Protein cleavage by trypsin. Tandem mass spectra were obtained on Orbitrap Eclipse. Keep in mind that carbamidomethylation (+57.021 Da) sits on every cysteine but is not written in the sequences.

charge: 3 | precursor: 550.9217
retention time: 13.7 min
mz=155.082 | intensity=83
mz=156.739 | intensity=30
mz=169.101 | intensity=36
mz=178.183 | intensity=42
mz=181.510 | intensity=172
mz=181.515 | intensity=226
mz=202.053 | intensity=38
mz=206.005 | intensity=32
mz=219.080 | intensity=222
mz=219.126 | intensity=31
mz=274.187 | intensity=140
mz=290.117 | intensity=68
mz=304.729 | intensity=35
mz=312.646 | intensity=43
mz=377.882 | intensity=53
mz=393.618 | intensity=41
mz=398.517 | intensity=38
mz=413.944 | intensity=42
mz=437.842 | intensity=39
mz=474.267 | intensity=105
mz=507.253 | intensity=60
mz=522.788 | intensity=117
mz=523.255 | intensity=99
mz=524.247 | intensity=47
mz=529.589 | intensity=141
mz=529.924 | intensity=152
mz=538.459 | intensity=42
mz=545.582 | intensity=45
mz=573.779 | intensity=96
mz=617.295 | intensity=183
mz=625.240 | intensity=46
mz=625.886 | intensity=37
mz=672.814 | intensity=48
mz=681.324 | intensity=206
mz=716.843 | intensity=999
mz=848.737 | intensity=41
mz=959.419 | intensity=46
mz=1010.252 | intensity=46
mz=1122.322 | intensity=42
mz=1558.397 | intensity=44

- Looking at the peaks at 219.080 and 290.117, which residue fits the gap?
  The gap comes to 71.037. The residue that fits is alanine (A), residue mass 71.037.

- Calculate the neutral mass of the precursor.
  Evaluating 3 × (m/z − 1.00728) gives 1649.743 Da.

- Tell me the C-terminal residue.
  The residue is arginine (R).

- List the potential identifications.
  AM(ox)AQSTGRNEDAEVR
P(correct): 0.99

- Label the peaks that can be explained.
  m/z 274.187: y2
m/z 474.267: y4
m/z 523.255: y9^2
m/z 573.779: y10^2
m/z 617.295: y11^2
m/z 681.324: y12^2
m/z 716.843: y13^2
m/z 219.080: b2
m/z 290.117: b3
m/z 672.814: y12-NH3^2
m/z 155.082: b2-CH4SO
m/z 529.589: precursor-CH4SO^3
m/z 529.924: precursor-CH4SO^3 13C

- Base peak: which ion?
  Identity of m/z 716.843: y13^2 - the last 13 residues (AQSTGRNEDAEVR), charge 2+.

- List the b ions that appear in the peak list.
  b2 and b3.

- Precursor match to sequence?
  Calculated m/z: 550.9215; error: +0.3 ppm.